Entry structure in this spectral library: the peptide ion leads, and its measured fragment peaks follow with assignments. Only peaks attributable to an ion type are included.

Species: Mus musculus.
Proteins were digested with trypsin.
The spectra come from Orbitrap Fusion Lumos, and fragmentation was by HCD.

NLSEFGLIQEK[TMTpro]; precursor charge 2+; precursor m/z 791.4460
moz:120.081; y:14.3; ion:Imm-F
moz:200.139; y:75.1; ion:a2
moz:205.097; y:5.7; ion:FG internal
moz:211.107; y:12.0; ion:b2-NH3
moz:217.082; y:23.5; ion:SE internal
moz:228.134; y:73.6; ion:b2
moz:242.150; y:6.5; ion:IQ internal
moz:258.108; y:4.6; ion:QE internal
moz:297.156; y:28.1; ion:b3-H2O
moz:298.141; y:5.5; ion:b3-NH3
moz:305.214; y:16.8; ion:cleaved tag
moz:315.166; y:12.1; ion:b3
moz:318.181; y:14.0; ion:FGL internal
moz:334.141; y:7.0; ion:EFG internal
moz:364.151; y:8.5; ion:SEF internal
moz:421.172; y:7.5; ion:SEFG internal
moz:426.198; y:18.9; ion:b4-H2O
moz:444.209; y:6.2; ion:b4
moz:447.222; y:5.6; ion:EFGL internal
moz:451.320; y:100.0; ion:y1
moz:562.353; y:10.2; ion:y2-H2O
moz:580.363; y:80.6; ion:y2
moz:630.287; y:5.2; ion:b6-H2O
moz:648.298; y:5.9; ion:b6
moz:690.412; y:18.2; ion:y3-H2O
moz:691.396; y:44.6; ion:y3-NH3
moz:708.422; y:98.5; ion:y3
moz:761.383; y:5.3; ion:b7
moz:821.506; y:68.4; ion:y4
moz:934.590; y:15.4; ion:y5
moz:991.609; y:29.7; ion:y6
moz:1138.679; y:9.3; ion:y7
Match confidence: 99%

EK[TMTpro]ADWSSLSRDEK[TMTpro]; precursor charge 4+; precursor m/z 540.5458
moz:102.055; y:3.1; ion:a1
moz:159.092; y:53.4; ion:Imm-W
moz:187.072; y:5.0; ion:AD internal
moz:272.675; y:3.7; ion:b2-H2O++
moz:274.119; y:8.3; ion:WS internal
moz:302.114; y:3.5; ion:DW internal
moz:305.215; y:26.3; ion:cleaved tag
moz:451.320; y:8.8; ion:y1
moz:458.746; y:2.6; ion:b5-H2O++
moz:469.765; y:12.1; ion:y5++
moz:526.308; y:13.5; ion:y6++
moz:544.342; y:21.7; ion:b2-H2O
moz:562.353; y:29.7; ion:b2
moz:569.824; y:50.0; ion:y7++
moz:580.364; y:4.6; ion:y2
moz:604.334; y:5.8; ion:y8-H2O++
moz:613.340; y:100.0; ion:y8++
moz:615.379; y:16.0; ion:b3-H2O
moz:619.374; y:5.0; ion:K[TMTpro]AD internal
moz:633.391; y:4.8; ion:b3
moz:695.391; y:4.8; ion:y3
moz:697.374; y:2.4; ion:y9-H2O++
moz:697.871; y:2.5; ion:y9-NH3++
moz:706.380; y:34.5; ion:y9++
moz:730.407; y:22.6; ion:b4-H2O
moz:748.417; y:22.3; ion:b4
moz:763.893; y:14.0; ion:y10++
moz:799.412; y:8.4; ion:y11++
Match confidence: 99%

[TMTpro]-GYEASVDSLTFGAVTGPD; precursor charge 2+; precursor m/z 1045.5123
moz:120.081; y:11.6; ion:Imm-F
moz:155.082; y:16.2; ion:GP internal
moz:197.128; y:4.0; ion:LT-H2O internal
moz:201.123; y:6.6; ion:SL internal
moz:205.097; y:7.3; ion:FG internal
moz:215.139; y:3.9; ion:LT internal
moz:221.128; y:6.7; ion:TF-CO internal
moz:231.098; y:100.0; ion:y2
moz:249.123; y:6.2; ion:TF internal
moz:276.135; y:8.5; ion:FGA internal
moz:284.125; y:4.3; ion:SVD-H2O internal
moz:288.119; y:34.6; ion:y3
moz:302.135; y:6.6; ion:SVD internal
moz:305.214; y:5.4; ion:cleaved tag
moz:306.145; y:5.6; ion:TFG internal
moz:362.237; y:6.3; ion:b1
moz:371.157; y:3.9; ion:y4-H2O
moz:377.182; y:4.1; ion:TFGA internal
moz:389.166; y:15.9; ion:y4
moz:488.238; y:7.0; ion:y5
moz:497.305; y:5.0; ion:a2
moz:525.301; y:13.6; ion:b2
moz:654.341; y:25.0; ion:b3
moz:697.388; y:4.3; ion:a4
moz:725.379; y:37.9; ion:b4
moz:794.401; y:25.7; ion:b5-H2O
moz:812.412; y:49.1; ion:b5
moz:893.469; y:17.9; ion:b6-H2O
moz:911.479; y:26.6; ion:b6
moz:1026.508; y:50.7; ion:b7
moz:1095.526; y:33.3; ion:b8-H2O
moz:1113.539; y:29.5; ion:b8
moz:1198.625; y:10.7; ion:a9
moz:1208.617; y:9.3; ion:b9-H2O
moz:1226.622; y:13.1; ion:b9
moz:1309.657; y:16.0; ion:b10-H2O
moz:1327.676; y:5.7; ion:b10
moz:1602.805; y:4.2; ion:b13
Match confidence: 90%